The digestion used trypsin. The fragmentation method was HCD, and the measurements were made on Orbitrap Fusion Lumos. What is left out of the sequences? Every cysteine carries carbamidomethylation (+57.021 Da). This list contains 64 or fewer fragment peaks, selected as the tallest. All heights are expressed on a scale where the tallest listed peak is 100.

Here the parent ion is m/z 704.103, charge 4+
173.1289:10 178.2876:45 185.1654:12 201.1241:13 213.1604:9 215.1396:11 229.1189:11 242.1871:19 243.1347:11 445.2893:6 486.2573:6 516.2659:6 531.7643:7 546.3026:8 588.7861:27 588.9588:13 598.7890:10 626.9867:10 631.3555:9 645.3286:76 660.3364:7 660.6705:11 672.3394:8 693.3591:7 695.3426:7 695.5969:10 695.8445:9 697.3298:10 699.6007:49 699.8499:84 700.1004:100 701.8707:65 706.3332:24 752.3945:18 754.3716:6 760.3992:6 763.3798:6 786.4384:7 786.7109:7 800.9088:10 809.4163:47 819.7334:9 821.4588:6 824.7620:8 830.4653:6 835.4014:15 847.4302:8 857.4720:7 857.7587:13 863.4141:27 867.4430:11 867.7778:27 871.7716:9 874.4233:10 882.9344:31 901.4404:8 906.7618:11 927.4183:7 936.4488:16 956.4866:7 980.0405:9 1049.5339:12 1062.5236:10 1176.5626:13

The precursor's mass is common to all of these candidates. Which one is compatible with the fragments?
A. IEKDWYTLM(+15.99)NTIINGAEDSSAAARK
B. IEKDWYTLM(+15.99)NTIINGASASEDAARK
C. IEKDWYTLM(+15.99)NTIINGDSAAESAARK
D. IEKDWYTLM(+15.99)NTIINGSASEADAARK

Choice D, IEKDWYTLM(+15.99)NTIINGSASEADAARK. b and y ions matched: 21 for A, 22 for B, 21 for C and 24 for D.

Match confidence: 0.99
Peak assignments: 700.1004: parent-NH3++++ M+1, 699.8499: parent-NH3++++, 645.3286: y13++, 701.8707: y14++, 699.6007: parent-H2O++++, 809.4163: y16++, 882.9344: y17++, 588.7861: y12++, 706.3332: b11++, 752.3945: y15++, 936.4488: b7, 835.4014: b6, 1176.5626: y12, 588.9588: y17+++, 857.7587: y23+++, 1049.5339: b8, 215.1396: a2, 867.4430: b14-H2O++, 243.1347: b2, 660.6705: y19+++ M+1, 598.7890: b9++, 800.9088: y16-NH3++, 1062.5236: y11, 697.3298: b11-H2O++, 874.4233: y17-NH3++, 631.3555: y6, 847.4302: y8, 672.3394: b5, 901.4404: y9-NH3, 531.7643: y11++, 660.3364: y19+++, 693.3591: y14-NH3++, 760.3992: y7, 486.2573: b4, 516.2659: b8-H2O++, 445.2893: y4